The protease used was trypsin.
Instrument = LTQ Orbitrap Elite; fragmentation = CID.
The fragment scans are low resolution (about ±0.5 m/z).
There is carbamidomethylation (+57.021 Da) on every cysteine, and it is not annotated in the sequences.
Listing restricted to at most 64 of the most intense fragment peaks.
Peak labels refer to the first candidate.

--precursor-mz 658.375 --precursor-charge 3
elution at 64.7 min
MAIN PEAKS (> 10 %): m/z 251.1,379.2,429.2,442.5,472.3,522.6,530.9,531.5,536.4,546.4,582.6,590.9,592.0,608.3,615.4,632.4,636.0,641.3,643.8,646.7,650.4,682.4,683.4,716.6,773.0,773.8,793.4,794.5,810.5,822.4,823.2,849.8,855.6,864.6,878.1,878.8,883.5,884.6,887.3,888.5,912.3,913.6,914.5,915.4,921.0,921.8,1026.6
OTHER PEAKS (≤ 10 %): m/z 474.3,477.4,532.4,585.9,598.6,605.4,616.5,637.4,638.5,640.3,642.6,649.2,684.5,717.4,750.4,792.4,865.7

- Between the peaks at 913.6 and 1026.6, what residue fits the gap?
  Spacing 113.0 -> leucine or isoleucine (L/I), residue mass 113.1.

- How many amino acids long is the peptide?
  The peptide has 17 residues.

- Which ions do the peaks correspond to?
  m/z 887.3: y15^2
m/z 682.4: y6
m/z 913.6: b8
m/z 646.7: b11^2
m/z 592.0: y15^3
m/z 530.9: y9^2
m/z 914.5: b8 iso1
m/z 683.4: y6 iso1
m/z 716.6: y12^2
m/z 793.4: y7-NH3
m/z 773.0: y13^2
m/z 472.3: y4
m/z 582.6: b10^2
m/z 794.5: y7-NH3 iso1
m/z 822.4: y14^2
m/z 810.5: y7
m/z 849.8: b15^2
m/z 1026.6: b9
m/z 429.2: b4
m/z 474.3: y8^2
m/z 642.6: a6

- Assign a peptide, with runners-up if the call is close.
  1. TVEVLKQDLHQPLPVEK, 0.99

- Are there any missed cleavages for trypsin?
  The count is 1, after K6.

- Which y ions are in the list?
  y4, y6, y7, y8, y9, y12, y13, y14 and y15.